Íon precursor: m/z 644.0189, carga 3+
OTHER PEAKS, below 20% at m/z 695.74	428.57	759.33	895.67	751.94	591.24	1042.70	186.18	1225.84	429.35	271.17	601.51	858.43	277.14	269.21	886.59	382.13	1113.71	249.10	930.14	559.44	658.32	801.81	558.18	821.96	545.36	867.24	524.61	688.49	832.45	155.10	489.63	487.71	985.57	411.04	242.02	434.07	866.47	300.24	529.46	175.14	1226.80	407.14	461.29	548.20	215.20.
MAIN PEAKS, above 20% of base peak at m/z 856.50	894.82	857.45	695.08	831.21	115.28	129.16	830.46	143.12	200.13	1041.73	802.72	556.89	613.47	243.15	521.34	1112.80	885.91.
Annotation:
mz,ion
175.14,y1
559.44,y5
688.49,y6
759.33,y7
856.50,y8
1041.73,y10
521.34,y10++
1112.80,y11
556.89,y11++
1225.84,y12
695.08,y13++
801.81,y15++
830.46,y16++
866.47,y17++
894.82,y18++
930.14,y19++
143.12,b2
200.13,b3
271.17,b4
215.20,b6++
115.28,a2
243.15,a4
300.24,a5
857.45,y8 isotope
1042.70,y10 isotope
1113.71,y11 isotope
1226.80,y12 isotope
Proposed peptide: AAGAGTIYLAGKPAEAEALR
Match confidence: 99%
Modifications: none
Molecular formula: C85H140N24O27
Theoretical neutral mass: 1929.0320 Da
Precursor error: +1.5 ppm
Bonds covered: 15 of 19
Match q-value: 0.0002
Organism: Methylorubrum extorquens
Precursor neutral mass: 1929.035 Da

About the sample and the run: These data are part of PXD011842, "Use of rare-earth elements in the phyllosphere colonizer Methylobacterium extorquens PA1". Organism of origin: Methylorubrum extorquens PA1. The sample: strain: PA1; material: bacterial cells. The protease used was trypsin. MS2 spectra: HCD, acquired on Orbitrap Fusion. Fragment masses are of low resolution, good to about 0.5 m/z.